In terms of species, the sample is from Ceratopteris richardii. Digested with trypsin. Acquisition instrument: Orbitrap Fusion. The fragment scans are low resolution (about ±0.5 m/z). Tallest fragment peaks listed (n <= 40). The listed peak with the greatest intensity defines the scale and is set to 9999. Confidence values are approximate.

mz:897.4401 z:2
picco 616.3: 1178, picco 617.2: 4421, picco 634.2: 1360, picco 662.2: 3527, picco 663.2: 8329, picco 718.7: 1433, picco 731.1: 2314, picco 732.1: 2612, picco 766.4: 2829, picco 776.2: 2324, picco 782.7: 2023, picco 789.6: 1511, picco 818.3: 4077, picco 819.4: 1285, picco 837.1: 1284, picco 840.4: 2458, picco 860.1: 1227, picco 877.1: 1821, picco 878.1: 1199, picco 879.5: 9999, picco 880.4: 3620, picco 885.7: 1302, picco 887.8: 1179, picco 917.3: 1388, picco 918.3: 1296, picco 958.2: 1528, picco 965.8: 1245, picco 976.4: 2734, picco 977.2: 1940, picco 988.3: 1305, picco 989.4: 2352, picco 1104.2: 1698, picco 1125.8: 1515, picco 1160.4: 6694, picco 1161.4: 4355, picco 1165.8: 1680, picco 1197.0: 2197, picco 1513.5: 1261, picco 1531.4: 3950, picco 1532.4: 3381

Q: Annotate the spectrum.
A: 616.3 is b5-18 | 617.2 is y5 | 634.2 is b5 | 718.7 is y13^2 | 731.1 is y6 or b6-18 | 766.4 is b14^2 | 776.2 is y14^2 | 818.3 is y7 | 819.4 is y7 isotope | 877.1 is b8 | 878.1 is b8 isotope | 917.3 is y8 | 958.2 is b9-18 | 976.4 is b9 | 988.3 is y9 | 1160.4 is y11 | 1161.4 is y11 isotope | 1513.5 is b14-18 | 1531.4 is b14 | 1532.4 is b14 isotope

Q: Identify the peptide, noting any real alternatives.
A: ELDYLDGAVSNPTRPF - secure, 99%

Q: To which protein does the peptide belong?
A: Phosphoglycerate kinase (KP509_10G078900, A0A8T2TYZ2), residues 273 to 288.

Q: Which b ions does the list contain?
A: b5, b8, b9 and b14.

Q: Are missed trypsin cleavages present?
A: None were missed.

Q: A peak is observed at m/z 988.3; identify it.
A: m/z 988.3 represents y9, namely the last 9 residues (AVSNPTRPF), charge 1+.